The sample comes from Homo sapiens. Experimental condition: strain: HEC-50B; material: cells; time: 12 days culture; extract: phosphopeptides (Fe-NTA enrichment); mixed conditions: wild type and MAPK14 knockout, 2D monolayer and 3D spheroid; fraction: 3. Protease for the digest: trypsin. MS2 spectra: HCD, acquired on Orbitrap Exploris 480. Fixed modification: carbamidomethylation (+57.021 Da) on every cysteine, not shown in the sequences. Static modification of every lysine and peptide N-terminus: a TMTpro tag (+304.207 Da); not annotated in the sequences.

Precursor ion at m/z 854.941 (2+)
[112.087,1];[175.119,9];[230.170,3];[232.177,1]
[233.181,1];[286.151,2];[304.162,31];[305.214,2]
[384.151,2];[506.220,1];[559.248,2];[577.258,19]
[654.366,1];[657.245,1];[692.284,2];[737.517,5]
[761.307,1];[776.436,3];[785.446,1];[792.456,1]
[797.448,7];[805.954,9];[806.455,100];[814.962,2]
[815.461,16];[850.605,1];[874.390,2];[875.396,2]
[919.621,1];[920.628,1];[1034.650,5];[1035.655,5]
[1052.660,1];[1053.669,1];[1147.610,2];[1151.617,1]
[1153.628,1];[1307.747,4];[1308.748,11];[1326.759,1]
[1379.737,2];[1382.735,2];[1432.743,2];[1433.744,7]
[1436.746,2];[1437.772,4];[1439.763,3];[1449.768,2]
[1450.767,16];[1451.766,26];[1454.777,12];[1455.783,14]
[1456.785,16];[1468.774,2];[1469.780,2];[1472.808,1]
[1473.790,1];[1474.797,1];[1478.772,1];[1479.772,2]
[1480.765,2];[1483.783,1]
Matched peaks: 175.119 (y1 +R), 304.162 (y2 +E), 506.220 (y4 +SD), 577.258 (y5 +A), 692.284 (y6 +D), 737.517 (b1 +K), 850.605 (b2 +L), 286.151 (y2-H2O), 559.248 (y5-H2O), 761.307 (y7-H3PO4), 874.390 (y8-H3PO4), 919.621 (b3-H3PO4), 1034.650 (b4-H3PO4), 1307.747 (b7-H3PO4), 805.954 (parent-H3PO4++), 112.087 (R-NH3 immonium), 305.214 (cleaved tag), 1035.655 (b4-H3PO4 13C)
Best hit: KLS(ph)DASDER
Match confidence: confident, 99%
Mods: phosphorylation on S3
Molecular formula: C56[13C]14H120N15[15N]4O27P
Calculated mass: 1707.8690 Da
Source protein: Protein FAM91A1 (FAM91A1, Q658Y4)
Taxon: Homo sapiens
Residues whose order the peaks leave open: S6-D7